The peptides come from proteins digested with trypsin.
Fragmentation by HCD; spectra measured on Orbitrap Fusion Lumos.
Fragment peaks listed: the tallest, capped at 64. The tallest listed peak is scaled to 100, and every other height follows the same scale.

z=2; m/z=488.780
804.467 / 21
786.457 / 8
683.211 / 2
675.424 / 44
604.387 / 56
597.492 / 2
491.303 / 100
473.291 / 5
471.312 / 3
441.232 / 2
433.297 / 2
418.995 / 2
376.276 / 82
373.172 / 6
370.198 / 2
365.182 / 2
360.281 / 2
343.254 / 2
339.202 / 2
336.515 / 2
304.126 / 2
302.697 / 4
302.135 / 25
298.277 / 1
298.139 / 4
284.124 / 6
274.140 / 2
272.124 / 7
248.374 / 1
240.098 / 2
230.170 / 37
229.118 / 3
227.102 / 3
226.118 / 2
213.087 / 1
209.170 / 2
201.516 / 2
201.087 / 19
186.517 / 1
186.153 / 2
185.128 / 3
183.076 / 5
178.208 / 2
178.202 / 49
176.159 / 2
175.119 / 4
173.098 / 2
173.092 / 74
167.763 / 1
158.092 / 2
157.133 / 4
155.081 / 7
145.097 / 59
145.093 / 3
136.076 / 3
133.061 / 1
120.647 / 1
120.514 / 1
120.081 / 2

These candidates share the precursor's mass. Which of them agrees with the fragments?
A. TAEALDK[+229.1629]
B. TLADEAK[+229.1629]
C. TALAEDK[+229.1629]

Choice A (TAEALDK[+229.1629]). Totals of matched b and y ions: 8 for A, 1 for B and 4 for C.

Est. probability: 98%
Fragment annotation: a2 at 145.097 | b2-H2O at 155.081 | internal AL-CO at 157.133 | b2 at 173.092 | internal AE-H2O at 183.076 | internal AL at 185.128 | internal AE at 201.087 | internal LD at 229.118 | intact tag at 230.170 | internal AEA at 272.124 | a3 at 274.140 | b3-H2O at 284.124 | b3 at 302.135 | b4 at 373.172 | y1 at 376.276 | y2-H2O at 473.291 | y2 at 491.303 | y3 at 604.387 | y4 at 675.424 | y5-H2O at 786.457 | y5 at 804.467